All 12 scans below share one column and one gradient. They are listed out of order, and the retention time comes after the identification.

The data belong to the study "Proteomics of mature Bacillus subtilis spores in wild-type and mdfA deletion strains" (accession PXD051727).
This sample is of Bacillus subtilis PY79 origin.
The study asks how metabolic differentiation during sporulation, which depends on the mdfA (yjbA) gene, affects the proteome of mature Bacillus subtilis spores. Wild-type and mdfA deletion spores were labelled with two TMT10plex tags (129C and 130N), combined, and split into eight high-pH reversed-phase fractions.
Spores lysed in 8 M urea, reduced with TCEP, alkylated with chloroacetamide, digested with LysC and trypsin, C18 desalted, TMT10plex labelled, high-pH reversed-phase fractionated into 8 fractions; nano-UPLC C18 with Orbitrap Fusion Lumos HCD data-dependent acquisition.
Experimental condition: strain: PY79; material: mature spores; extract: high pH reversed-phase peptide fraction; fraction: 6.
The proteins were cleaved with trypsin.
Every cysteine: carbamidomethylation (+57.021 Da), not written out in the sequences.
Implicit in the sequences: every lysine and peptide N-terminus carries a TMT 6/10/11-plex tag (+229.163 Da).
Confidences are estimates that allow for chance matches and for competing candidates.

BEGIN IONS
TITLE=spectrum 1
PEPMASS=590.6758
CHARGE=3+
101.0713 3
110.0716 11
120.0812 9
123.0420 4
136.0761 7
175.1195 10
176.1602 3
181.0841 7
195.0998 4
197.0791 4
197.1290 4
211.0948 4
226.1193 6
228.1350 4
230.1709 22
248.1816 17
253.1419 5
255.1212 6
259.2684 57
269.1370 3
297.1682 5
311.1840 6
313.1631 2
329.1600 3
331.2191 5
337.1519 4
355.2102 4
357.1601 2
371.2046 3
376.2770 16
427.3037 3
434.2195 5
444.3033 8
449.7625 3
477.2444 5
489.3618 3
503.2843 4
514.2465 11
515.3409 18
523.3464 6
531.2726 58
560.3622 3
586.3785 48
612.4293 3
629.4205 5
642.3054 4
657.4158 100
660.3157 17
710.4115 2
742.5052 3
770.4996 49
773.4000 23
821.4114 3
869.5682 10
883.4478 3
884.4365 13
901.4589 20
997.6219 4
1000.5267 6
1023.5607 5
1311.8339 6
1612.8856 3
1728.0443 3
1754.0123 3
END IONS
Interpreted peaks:
mz,ion
175.12,y1 +R
434.22,y4 +GAM
531.27,y5 +P
660.32,y6 +E
773.40,y7 +I
901.46,y8 +Q
1000.53,y9 +V
331.22,b1 +T
444.30,b2 +I
515.34,b3 +A
586.38,b4 +A
657.42,b5 +A
770.50,b6 +L
869.57,b7 +V
997.62,b8 +Q
514.25,y5-NH3
642.31,y6-H2O
883.45,y8-H2O
884.44,y8-NH3
629.42,a5
742.51,a6
226.12,internal PGA
228.14,internal VQ
357.16,internal PGAM
101.07,imm Q
230.17,intact tag
Assignment: TIAAALVQIEPGAMR (confident)
Eluted at 82.9 min

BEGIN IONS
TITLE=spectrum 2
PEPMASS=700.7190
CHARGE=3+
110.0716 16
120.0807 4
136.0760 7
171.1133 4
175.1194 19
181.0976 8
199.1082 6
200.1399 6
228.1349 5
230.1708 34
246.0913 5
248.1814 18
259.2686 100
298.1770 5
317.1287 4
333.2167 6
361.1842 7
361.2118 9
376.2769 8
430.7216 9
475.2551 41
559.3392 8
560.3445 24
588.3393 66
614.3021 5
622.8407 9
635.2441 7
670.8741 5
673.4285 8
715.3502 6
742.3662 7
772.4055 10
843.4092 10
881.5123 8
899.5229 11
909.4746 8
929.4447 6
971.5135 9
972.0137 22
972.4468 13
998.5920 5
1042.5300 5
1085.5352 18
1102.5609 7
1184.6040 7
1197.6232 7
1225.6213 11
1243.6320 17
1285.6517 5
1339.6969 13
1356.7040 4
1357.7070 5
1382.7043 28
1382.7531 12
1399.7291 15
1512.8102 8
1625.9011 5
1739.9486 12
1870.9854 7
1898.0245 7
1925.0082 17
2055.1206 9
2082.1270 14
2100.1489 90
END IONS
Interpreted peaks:
mz,ion
175.12,y1 +R
361.18,y3 +GE
181.10,y3^2
430.72,y7^2
1102.56,y9 +IE
1399.73,y12 +PTV
1512.81,y13 +I
1625.90,y14 +L
361.21,b1 +M
475.26,b2 +N
588.34,b3 +L
899.52,b6 +IPT
998.59,b7 +V
614.30,y5-NH3
715.35,y6-NH3
843.41,y7-NH3
972.45,y8-NH3
1085.54,y9-NH3
1184.60,y10-NH3
1285.65,y11-NH3
1382.70,y12-NH3
881.51,b6-H2O
333.22,a1
560.34,a3
2100.15,precursor
298.18,internal PTV
230.17,intact tag
Assignment: MNLIPTVIEQTNRGER (confident)
Eluted at 71.7 min

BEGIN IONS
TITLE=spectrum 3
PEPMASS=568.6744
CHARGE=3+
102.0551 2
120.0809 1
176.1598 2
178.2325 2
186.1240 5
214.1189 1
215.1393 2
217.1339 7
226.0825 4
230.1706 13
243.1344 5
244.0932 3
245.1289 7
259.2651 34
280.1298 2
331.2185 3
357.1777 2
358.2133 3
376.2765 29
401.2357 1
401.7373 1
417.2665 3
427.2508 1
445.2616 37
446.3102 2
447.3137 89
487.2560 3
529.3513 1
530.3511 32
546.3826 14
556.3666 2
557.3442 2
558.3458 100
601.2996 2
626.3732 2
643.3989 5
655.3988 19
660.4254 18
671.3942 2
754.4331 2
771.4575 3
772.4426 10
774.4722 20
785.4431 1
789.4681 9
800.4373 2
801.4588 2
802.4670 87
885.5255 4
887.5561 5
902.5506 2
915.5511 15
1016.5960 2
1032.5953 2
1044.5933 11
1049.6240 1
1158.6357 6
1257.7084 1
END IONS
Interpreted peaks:
mz,ion
376.28,y1 +K
447.31,y2 +A
546.38,y3 +V
660.43,y4 +N
789.47,y5 +E
902.55,y6 +L
1049.62,y7 +F
331.22,b1 +T
445.26,b2 +N
558.35,b3 +I
655.40,b4 +P
802.47,b5 +F
915.55,b6 +L
1044.59,b7 +E
1158.64,b8 +N
1257.71,b9 +V
529.35,y3-NH3
643.40,y4-NH3
771.46,y5-H2O
772.44,y5-NH3
885.53,y6-NH3
1032.60,y7-NH3
427.25,b2-H2O
785.44,b5-NH3
417.27,a2
530.35,a3
774.47,a5
887.56,a6
1016.60,a7
186.12,internal NV-CO
214.12,internal NV
215.14,internal LE-CO
217.13,internal PF-CO
226.08,internal EN-H2O
243.13,internal LE
244.09,internal EN
245.13,internal PF
357.18,internal LEN
358.21,internal IPF
487.26,internal PFLE
601.30,internal PFLEN
102.06,imm E
120.08,imm F
230.17,intact tag
Assignment: TNIPFLENVAK (confident)
Eluted at 80.6 min

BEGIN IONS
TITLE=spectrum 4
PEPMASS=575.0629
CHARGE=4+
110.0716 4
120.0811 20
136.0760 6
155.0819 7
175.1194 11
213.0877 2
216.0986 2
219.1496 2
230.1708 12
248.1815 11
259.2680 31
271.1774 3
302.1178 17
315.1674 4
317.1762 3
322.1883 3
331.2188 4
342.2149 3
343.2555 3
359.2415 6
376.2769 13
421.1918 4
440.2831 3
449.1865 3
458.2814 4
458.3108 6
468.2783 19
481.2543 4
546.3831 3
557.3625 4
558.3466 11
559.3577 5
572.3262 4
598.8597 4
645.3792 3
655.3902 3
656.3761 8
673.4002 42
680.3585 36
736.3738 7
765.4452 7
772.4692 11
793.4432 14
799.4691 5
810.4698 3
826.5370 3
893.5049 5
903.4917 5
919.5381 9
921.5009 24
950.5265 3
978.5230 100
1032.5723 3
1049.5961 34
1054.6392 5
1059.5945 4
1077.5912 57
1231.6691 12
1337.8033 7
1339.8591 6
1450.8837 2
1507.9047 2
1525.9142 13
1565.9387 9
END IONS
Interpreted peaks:
mz,ion
175.12,y1 +R
359.24,y3 +AL
458.31,y4 +V
559.36,y5 +T
673.40,y6 +N
772.47,y7 +V
919.54,y8 +F
331.22,b1 +T
468.28,b2 +H
680.36,b4 +PD
793.44,b5 +L
921.50,b6 +Q
978.52,b7 +G
1077.59,b8 +V
1231.67,b10 +PG
271.18,y2-NH3
342.21,y3-NH3
655.39,y6-H2O
656.38,y6-NH3
1059.59,y10-CH4SO
903.49,b6-H2O
481.25,b7-NH3^2
440.28,a2
765.45,a5
893.50,a6
950.53,a7
1049.60,a8
155.08,internal PG
213.09,internal PD
216.10,internal NT
302.12,internal PGM[Oxidation]
315.17,internal VNT
449.19,internal PGM[Oxidation]F
110.07,imm H
120.08,imm F
230.17,intact tag
Assignment: THPDLQGVPGM[Oxidation]FVNTVALR (confident)
Probable second peptide in the scan: LVIDRVPSVEIVR, charge 3, m/z 575.36; its peaks: y7 799.47, b5 826.54, y9 1054.64, b10 1337.80, b11 1450.88
Eluted at 70.3 min

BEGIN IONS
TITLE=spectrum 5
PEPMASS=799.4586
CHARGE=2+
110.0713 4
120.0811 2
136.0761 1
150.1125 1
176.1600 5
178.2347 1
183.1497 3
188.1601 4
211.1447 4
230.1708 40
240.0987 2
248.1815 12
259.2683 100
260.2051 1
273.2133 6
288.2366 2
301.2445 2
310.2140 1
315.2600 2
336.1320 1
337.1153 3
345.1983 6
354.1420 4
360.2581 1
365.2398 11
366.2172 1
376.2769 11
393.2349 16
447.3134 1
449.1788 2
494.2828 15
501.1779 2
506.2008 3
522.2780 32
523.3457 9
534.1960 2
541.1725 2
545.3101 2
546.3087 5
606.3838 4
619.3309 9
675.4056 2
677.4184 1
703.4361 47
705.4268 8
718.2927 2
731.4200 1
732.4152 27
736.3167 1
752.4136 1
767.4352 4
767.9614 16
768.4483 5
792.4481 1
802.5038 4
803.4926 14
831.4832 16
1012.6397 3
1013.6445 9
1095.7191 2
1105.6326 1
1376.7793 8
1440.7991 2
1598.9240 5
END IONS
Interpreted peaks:
mz,ion
376.28,y1 +K
523.35,y2 +F
767.44,y4 +PM[Oxidation]
393.23,b1 +Y
522.28,b2 +E
619.33,b3 +P
732.42,b4 +L
831.48,b5 +V
606.38,y3-CH4SO
703.44,y4-CH4SO
802.50,y5-CH4SO
1012.64,y7-CH4SO
365.24,a1
494.28,a2
803.49,a5
310.21,internal PLV
120.08,imm F
136.08,imm Y
230.17,intact tag
Assignment: YEPLVPM[Oxidation]FK (confident)
Eluted at 72.5 min

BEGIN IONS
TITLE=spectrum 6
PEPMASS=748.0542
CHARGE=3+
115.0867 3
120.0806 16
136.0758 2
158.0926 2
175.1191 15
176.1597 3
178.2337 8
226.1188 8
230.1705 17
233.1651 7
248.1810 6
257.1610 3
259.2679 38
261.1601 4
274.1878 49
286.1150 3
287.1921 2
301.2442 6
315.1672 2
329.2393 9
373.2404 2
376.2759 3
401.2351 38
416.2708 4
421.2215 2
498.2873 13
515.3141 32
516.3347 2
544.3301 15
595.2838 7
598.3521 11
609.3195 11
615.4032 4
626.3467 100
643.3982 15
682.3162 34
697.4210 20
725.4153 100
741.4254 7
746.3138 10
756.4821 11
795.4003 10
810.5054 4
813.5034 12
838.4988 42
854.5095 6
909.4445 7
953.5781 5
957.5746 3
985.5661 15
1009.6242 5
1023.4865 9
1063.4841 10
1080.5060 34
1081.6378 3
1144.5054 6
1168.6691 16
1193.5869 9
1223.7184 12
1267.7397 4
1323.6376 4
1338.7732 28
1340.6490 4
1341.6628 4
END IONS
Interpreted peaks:
mz,ion
175.12,y1 +R
746.31,y6
1144.51,y10
287.19,b1 +G
401.24,b2 +N
498.29,b3 +P
626.35,b4 +Q
725.42,b5 +V
838.50,b6 +I
985.57,b7 +F
158.09,y1-NH3
421.22,y3-CH4SO
595.28,y5-CH4SO
682.32,y6-CH4SO
795.40,y7-CH4SO
909.44,y8-CH4SO
1023.49,y9-CH4SO
1080.51,y10-CH4SO
1193.59,y11-CH4SO
609.32,b4-NH3
373.24,a2
598.35,a4
697.42,a5
810.51,a6
957.57,a7
226.12,internal PQ
233.17,internal IF-CO
261.16,internal IF
286.12,internal GNN
315.17,internal NIS
120.08,imm F
136.08,imm Y
230.17,intact tag
Assignment: GNPQVIFIGNNISSSYM[Oxidation]R (confident)
Probable second peptide in the scan: VSQVLGPVVDVR, charge 2, m/z 748.95; its peaks: y2 274.19, b2 416.27, b3 544.33, b4 643.40, y7 741.43, b5 756.48, b6 813.50, y8 854.51, y9 953.58, b8 1009.62, y10 1081.64, y11 1168.67, b10 1223.72
Eluted at 68.3 min

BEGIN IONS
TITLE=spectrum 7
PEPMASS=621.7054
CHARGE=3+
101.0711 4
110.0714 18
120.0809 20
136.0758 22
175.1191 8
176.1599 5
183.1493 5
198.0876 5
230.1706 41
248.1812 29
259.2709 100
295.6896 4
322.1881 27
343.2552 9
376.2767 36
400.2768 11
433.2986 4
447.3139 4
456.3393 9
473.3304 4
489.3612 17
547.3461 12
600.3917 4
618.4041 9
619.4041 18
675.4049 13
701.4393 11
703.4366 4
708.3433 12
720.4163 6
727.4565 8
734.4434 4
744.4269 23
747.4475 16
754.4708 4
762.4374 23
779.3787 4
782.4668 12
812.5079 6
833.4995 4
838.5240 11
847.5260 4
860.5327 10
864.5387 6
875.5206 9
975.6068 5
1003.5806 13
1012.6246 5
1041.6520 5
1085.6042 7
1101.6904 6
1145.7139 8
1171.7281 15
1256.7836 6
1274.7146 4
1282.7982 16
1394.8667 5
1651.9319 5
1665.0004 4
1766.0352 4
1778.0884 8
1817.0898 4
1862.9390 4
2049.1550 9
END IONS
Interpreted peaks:
mz,ion
376.28,y1 +K
489.36,y2 +L
618.40,y3 +E
747.45,y4 +E
860.53,y5 +I
400.28,b2 +GI
547.35,b3 +F
675.40,b4 +Q
762.44,b5 +S
875.52,b6 +L
1003.58,b7 +Q
600.39,y3-H2O
744.43,b5-H2O
734.44,a5
847.53,a6
101.07,imm Q
120.08,imm F
230.17,intact tag
Assignment: GIFQSLQIEELK (confident)
Eluted at 91.6 min

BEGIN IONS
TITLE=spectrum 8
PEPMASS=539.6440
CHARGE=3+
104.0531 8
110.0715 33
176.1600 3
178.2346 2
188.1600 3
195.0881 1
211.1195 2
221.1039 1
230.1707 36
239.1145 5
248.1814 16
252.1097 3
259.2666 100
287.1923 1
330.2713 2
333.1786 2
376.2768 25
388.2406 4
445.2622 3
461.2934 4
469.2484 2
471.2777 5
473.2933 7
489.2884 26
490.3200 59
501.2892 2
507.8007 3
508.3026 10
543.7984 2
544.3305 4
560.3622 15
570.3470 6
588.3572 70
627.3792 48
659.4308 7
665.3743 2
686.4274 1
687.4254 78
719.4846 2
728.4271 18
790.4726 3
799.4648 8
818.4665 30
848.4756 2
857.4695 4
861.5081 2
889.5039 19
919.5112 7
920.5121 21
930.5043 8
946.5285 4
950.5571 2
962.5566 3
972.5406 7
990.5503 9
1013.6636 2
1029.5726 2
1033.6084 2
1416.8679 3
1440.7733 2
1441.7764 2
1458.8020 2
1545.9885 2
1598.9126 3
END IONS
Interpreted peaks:
mz,ion
376.28,y1 +K
490.32,y2 +N
627.38,y3 +H
728.43,y4 +T
799.46,y5 +A
930.50,y6 +M
1029.57,y7 +V
287.19,b1 +G
388.24,b2 +T
489.29,b3 +T
588.36,b4 +V
687.43,b5 +V
818.47,b6 +M
889.50,b7 +A
990.55,b8 +T
473.29,y2-NH3
471.28,b3-H2O
570.35,b4-H2O
972.54,b8-H2O
461.29,a3
560.36,a4
659.43,a5
790.47,a6
861.51,a7
962.56,a8
211.12,internal TH-CO
221.10,internal TH-H2O
239.11,internal TH
252.11,internal HN
104.05,imm M
110.07,imm H
230.17,intact tag
Assignment: GTTVVMATHNK (confident)
Eluted at 32.1 min

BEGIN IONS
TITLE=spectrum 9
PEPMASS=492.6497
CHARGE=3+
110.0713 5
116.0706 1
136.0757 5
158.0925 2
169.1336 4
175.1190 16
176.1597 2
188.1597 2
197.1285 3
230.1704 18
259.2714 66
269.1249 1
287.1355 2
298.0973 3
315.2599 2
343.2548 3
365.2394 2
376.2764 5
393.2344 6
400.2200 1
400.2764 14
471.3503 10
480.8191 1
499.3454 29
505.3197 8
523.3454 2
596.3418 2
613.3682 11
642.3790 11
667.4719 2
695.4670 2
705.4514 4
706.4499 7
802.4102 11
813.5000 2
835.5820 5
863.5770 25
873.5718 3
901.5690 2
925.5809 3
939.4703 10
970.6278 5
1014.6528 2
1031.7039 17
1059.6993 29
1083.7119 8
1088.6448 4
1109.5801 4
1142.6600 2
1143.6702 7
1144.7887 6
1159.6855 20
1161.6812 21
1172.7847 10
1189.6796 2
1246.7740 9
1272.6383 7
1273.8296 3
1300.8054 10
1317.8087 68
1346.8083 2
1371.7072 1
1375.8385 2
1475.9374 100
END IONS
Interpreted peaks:
mz,ion
175.12,y1 +R
613.37,y5
970.63,y6 +K
1083.71,y7 +L
393.23,b1 +Y
863.58,b3 +LK
480.82,b4^2 +P
1059.70,b5 +V
1172.78,b6 +I
158.09,y1-NH3
287.14,y2-NH3
400.22,y3-NH3
596.34,y5-NH3
365.24,a1
835.58,a3
1031.70,a5
1144.79,a6
1475.94,precursor
136.08,imm Y
230.17,intact tag
Assignment: YLKPVIER (confident)
Eluted at 49.4 min

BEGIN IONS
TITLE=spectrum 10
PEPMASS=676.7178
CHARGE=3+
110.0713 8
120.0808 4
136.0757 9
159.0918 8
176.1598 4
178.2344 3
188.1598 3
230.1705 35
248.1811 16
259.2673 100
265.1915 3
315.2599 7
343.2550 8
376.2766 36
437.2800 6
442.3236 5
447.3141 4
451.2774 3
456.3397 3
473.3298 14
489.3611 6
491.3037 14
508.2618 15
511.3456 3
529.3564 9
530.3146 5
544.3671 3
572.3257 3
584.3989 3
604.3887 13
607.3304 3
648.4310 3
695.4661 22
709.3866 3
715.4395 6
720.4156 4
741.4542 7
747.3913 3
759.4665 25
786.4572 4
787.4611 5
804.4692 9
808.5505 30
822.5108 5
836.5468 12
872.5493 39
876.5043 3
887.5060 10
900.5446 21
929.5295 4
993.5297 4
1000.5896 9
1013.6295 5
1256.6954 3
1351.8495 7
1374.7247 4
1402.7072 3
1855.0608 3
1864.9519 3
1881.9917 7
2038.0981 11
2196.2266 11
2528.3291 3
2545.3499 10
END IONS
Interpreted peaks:
mz,ion
376.28,y1 +K
473.33,y2 +P
872.55,y6
343.26,b1 +L
456.34,b2 +I
584.40,b3 +Q
993.53,b6 +M[Oxidation]FD
929.53,b6-CH4SO
315.26,a1
120.08,imm F
136.08,imm Y
230.17,intact tag
Assignment: LIQM[Oxidation]FDYAQTVPK (fairly confident)
Eluted at 75.5 min

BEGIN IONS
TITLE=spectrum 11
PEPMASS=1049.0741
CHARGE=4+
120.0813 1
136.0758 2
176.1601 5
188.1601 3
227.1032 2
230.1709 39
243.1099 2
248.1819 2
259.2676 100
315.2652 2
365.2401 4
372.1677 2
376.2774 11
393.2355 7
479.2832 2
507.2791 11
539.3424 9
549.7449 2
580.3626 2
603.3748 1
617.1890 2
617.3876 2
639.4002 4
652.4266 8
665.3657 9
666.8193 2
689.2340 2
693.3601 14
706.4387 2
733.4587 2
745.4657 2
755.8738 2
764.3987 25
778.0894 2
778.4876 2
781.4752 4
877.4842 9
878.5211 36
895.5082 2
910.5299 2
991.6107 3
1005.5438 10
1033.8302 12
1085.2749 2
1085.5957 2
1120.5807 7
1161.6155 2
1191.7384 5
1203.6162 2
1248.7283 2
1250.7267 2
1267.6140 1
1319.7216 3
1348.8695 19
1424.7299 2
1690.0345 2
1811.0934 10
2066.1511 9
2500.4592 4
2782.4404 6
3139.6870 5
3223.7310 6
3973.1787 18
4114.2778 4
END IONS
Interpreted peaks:
mz,ion
376.28,y1 +K
539.34,y2 +Y
652.43,y3 +L
781.48,y4 +E
878.52,y5 +P
991.61,y6 +L
1348.87,y7 +K
1811.09,y11
393.24,b1 +Y
507.28,b2 +N
693.36,b3 +W
764.40,b4 +A
877.48,b5 +L
1005.54,b6 +Q
365.24,a1
479.28,a2
665.37,a3
227.10,internal PE
243.11,internal QN
372.17,internal NWA
120.08,imm F
136.08,imm Y
230.17,intact tag
Assignment: YNWALQNM[Oxidation]ISVEESKDSFLDKLPELYK (confident)
Eluted at 106.8 min

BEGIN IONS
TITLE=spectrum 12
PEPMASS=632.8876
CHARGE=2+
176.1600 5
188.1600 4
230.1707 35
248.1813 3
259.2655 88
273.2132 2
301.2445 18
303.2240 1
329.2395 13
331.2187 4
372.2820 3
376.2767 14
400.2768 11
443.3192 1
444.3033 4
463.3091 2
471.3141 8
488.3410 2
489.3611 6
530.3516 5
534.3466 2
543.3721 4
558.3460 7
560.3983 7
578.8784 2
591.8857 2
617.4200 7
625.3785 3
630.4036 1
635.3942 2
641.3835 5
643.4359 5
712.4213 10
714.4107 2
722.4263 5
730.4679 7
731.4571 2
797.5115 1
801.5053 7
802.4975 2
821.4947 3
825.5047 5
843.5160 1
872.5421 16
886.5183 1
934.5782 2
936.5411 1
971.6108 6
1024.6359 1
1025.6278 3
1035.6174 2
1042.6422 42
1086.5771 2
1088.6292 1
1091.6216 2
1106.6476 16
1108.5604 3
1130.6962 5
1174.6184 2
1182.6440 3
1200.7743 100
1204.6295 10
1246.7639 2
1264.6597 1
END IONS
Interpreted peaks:
mz,ion
376.28,y1 +K
489.36,y2 +L
560.40,y3 +A
936.54,y7
329.24,b1 +V
400.28,b2 +A
471.31,b3 +A
558.35,b4 +S
543.37,y3-NH3
643.44,y4-CH4SO
730.47,y5-CH4SO
801.51,y6-CH4SO
872.54,y7-CH4SO
641.38,b5-CH4SO
712.42,b6-CH4SO
825.50,b7-CH4SO
301.24,a1
372.28,a2
443.32,a3
530.35,a4
230.17,intact tag
Assignment: VAASM[Oxidation]ALK (confident)
Eluted at 38.1 min